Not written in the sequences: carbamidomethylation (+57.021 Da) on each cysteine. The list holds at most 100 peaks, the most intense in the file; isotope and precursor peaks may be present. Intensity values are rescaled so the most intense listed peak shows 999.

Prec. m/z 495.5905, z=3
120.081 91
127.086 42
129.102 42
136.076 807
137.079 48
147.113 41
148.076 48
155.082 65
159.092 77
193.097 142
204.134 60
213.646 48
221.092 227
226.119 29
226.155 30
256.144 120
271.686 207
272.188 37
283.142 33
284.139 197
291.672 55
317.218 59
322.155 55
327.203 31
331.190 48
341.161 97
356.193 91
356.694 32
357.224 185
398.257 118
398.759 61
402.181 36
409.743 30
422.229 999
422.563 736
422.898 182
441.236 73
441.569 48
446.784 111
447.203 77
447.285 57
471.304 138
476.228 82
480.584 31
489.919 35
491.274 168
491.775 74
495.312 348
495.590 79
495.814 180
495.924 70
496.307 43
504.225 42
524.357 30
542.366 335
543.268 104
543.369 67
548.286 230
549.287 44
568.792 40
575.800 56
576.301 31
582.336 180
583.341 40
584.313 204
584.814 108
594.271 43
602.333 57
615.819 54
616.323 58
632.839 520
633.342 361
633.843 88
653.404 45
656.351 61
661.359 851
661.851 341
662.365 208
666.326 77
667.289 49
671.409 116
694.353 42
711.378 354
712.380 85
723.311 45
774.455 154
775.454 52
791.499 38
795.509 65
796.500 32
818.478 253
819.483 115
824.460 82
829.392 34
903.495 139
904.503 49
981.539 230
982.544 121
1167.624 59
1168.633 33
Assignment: YGPWYFEPKLGK
Est. probability: 99%
Mods: none
Chemical formula: C75H101N15O17
Calculated mass: 1483.7500 Da
Intensity explained: 60%
Matched peaks: 422.229 = y10(3+), 136.076 = Imm-Y, 422.563 = y10(3+) isotope, 632.839 = y10(2+), 633.342 = y10(2+) isotope, 542.366 = y5, 818.478 = y7, 981.539 = y8, 221.092 = b2, 271.686 = y5(2+), 584.313 = y9(2+), 284.139 = internal-PW, 422.898 = y10(3+) 2nd isotope, 491.274 = y8(2+), 193.097 = a2, 982.544 = y8 isotope, 256.144 = internal-PW-CO, 671.409 = y6, 819.483 = y7 isotope, 584.814 = y9(2+) isotope, 341.161 = internal-GPW, 120.081 = Imm-F, 633.843 = y10(2+) 2nd isotope, 476.228 = a4, 495.590 = precursor(3+), 447.203 = internal-PWY, 159.092 = Imm-W, 491.775 = y8(2+) isotope, 441.236 = y11(3+), 495.924 = precursor(3+) isotope, 543.369 = y5 isotope, 155.082 = internal-GP, 204.134 = y2, 1167.624 = y9, 317.218 = y3, 575.800 = y9-NH3(2+), 667.289 = b5, 441.569 = y11(3+) isotope, 137.079 = Imm-Y isotope, 723.311 = internal-PWYFE, 653.404 = y6-H2O, 594.271 = internal-PWYF, 129.102 = y1-H2O, 504.225 = b4, 127.086 = internal-GP-CO, 147.113 = y1, 272.188 = y5(2+) isotope, 489.919 = precursor-NH3(3+), 1168.633 = y9 isotope, 327.203 = y6-H2O(2+), 576.301 = y9-NH3(2+) isotope, 409.743 = y7(2+), 226.155 = internal-PK

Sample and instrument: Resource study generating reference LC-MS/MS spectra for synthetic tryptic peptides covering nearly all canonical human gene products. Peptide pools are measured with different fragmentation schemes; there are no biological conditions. Experimental condition: run type: standard. Frag. method: HCD. Source: synthetic peptides.